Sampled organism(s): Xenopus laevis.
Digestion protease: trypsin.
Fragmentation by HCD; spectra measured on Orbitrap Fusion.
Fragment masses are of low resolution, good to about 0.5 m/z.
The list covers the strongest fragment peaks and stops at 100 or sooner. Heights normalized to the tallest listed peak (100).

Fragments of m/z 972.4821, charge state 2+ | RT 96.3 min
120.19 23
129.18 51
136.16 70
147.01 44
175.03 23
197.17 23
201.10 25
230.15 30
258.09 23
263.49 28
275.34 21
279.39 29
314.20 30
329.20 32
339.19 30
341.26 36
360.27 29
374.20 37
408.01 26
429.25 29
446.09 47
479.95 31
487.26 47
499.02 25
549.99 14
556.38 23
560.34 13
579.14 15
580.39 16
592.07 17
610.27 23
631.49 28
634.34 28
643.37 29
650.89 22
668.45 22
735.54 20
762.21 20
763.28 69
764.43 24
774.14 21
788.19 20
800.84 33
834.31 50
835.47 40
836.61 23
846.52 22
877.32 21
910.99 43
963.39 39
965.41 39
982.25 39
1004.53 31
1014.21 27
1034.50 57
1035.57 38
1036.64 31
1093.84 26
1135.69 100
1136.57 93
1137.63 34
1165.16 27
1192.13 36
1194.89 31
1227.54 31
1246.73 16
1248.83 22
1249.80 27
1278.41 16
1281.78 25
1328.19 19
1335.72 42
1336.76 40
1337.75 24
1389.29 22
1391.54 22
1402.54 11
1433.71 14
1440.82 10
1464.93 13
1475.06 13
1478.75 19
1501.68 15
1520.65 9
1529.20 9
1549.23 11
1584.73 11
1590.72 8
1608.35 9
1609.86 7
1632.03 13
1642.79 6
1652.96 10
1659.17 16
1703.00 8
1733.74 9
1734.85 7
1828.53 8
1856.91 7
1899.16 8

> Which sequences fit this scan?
{"YSNDESITSLAEFIVQK": "99%"}

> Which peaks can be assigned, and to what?
y10+ 1135.69, y6+ 763.28, y9+ 1034.50, y7+ 834.31, y4+ 487.26, y1+ 147.01, y12+ 1335.72, y12+ isotope 1336.76, prec-H2O++ 963.39, y9+ isotope 1035.57, y3+ 374.20, y5+ 634.34, y6+ isotope 764.43, y2-NH3+ 258.09, y12++ 668.45, b5-NH3+ 592.07

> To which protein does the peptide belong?
DnaJ homolog subfamily C member 13 isoform X1 (dnajc13.S, A0A8J0VMZ4), residues 226 to 242 (shared; other genes: 1).

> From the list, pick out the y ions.
y1, y3, y4, y5, y6, y7, y9, y10 and y12.